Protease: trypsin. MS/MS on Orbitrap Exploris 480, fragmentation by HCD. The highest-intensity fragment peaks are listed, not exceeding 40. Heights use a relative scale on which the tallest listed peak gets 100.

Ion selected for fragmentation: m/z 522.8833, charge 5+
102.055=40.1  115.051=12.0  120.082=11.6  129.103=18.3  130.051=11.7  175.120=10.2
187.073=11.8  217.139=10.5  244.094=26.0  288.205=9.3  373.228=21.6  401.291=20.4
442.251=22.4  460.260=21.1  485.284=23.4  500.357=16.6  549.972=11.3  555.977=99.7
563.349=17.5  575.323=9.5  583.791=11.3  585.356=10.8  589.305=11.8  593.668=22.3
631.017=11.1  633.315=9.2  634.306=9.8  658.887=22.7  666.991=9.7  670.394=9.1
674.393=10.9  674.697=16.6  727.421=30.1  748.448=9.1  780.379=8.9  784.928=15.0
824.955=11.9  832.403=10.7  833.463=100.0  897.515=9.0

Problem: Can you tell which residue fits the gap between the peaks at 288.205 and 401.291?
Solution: Taking the difference yields 113.086, in agreement with leucine or isoleucine (L/I), residue mass 113.084.

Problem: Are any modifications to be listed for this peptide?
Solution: No modification to report.

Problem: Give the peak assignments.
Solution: 175.120 -> y1 | 288.205 -> y2 | 401.291 -> y3 | 500.357 -> y4 | 585.356 -> y10++ | 658.887 -> y11++ | 727.421 -> y12++ | 485.284 -> y12+++ | 784.928 -> y13++ | 833.463 -> y14++ | 555.977 -> y14+++ | 593.668 -> y15+++ | 674.697 -> y18+++ | 373.228 -> b3 | 460.260 -> b4 | 589.305 -> b5 | 832.403 -> b8 | 824.955 -> y14-NH3++ | 442.251 -> b4-H2O | 115.051 -> internal GG | 187.073 -> internal EG | 244.094 -> internal EGG | 102.055 -> immonium E | 120.082 -> immonium F

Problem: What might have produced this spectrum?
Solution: KMLSEGGEIPDHFGRDEVLVILR (0.99)

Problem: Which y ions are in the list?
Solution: y1, y2, y3, y4, y10, y11, y12, y13, y14, y15 and y18.

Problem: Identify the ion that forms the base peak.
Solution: The peak at m/z 833.463 belongs to y14++, i.e. the last 14 residues (PDHFGRDEVLVILR), charge 2+.

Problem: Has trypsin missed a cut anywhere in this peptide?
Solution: After K1 and R15; 2 in total.

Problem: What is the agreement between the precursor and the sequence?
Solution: Theoretical m/z = 522.8800, thus error = +6.3 ppm.